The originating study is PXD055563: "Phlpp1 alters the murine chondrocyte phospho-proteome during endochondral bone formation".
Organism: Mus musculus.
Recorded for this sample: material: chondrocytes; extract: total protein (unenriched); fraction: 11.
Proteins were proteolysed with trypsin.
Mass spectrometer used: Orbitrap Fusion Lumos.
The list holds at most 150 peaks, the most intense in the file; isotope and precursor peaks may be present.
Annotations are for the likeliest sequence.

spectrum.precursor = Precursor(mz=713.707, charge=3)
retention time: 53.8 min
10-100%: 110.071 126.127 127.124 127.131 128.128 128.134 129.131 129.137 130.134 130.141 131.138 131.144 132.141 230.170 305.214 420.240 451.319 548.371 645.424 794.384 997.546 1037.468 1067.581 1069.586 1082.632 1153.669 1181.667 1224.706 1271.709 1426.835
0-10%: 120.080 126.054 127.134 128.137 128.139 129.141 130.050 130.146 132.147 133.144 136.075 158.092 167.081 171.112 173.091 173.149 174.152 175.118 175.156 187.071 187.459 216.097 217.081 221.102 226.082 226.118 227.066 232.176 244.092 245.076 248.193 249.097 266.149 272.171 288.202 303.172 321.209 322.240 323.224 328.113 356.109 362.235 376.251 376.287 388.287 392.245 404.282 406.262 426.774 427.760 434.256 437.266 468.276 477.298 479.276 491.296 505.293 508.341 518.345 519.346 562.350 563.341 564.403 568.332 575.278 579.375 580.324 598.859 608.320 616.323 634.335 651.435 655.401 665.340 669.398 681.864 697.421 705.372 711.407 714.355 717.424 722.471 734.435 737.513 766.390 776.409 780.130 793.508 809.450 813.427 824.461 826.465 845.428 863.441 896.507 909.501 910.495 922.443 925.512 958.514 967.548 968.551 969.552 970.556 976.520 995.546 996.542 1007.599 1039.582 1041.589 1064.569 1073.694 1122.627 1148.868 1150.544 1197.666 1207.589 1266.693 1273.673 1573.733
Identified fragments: 451.319 -> y1 +K(+304.21) | 548.371 -> y2 +P | 645.424 -> y3 +P | 392.245 -> b1 +(+304.21)-S | 479.276 -> b2 +S | 608.320 -> b3 +E | 665.340 -> b4 +G | 794.384 -> b5 +E | 922.443 -> b6 +Q | 1037.468 -> b7 +D | 1150.544 -> b8 +L | 1573.733 -> b12-H2O | 580.324 -> a3 | 766.390 -> a5 | 305.214 -> intact tag | 126.127 -> reporter | 127.124 -> reporter | 127.131 -> reporter | 127.134 -> reporter | 128.128 -> reporter | 128.134 -> reporter | 128.137 -> reporter | 128.139 -> reporter | 129.131 -> reporter | 129.137 -> reporter | 129.141 -> reporter | 130.134 -> reporter | 130.141 -> reporter | 130.146 -> reporter | 131.138 -> reporter | 131.144 -> reporter | 132.141 -> reporter | 132.147 -> reporter | 133.144 -> reporter
First choice: (+304.21)-SSEGEQDLQDTPPK(+304.21)
Posterior probability: 99%
PTMs: a TMTpro tag on the N-terminus and a TMTpro tag on K14
Theoretical neutral mass: 2138.0988 Da
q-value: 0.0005
Organism: Mus musculus
Probable second peptide in the scan: (+304.21)-VQANMGAK(+304.21), 2+, precursor 713.92. Ions: 579.375 -> y3 | 717.424 -> b4 | 824.461 -> y5 | 976.520 -> b7